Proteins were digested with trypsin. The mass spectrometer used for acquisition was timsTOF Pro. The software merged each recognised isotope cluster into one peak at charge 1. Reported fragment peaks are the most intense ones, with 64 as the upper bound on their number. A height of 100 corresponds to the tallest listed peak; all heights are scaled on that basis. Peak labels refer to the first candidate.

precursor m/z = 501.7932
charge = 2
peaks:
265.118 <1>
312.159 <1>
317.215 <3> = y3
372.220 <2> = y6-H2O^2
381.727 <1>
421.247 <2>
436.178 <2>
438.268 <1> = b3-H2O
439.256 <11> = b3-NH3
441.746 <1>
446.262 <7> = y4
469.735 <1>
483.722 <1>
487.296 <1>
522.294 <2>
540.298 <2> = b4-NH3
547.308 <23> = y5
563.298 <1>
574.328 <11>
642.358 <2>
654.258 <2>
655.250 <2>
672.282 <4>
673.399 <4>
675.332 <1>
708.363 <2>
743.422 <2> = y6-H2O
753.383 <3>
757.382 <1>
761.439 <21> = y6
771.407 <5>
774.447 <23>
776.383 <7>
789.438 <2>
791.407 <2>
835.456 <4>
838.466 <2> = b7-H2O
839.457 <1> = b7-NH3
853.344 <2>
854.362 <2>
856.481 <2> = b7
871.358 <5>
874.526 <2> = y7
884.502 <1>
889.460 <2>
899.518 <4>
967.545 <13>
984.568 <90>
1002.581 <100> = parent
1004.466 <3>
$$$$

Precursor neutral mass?
The m/z less the proton mass (1.00728), all multiplied by 2, is 1001.572 Da.

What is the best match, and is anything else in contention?
QIK[hydroxyisobutyryl]TEGLK (confidence 0.90)

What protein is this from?
Dimethylglycine dehydrogenase, mitochondrial (Dmgdh, Q9DBT9), residues 755 to 762.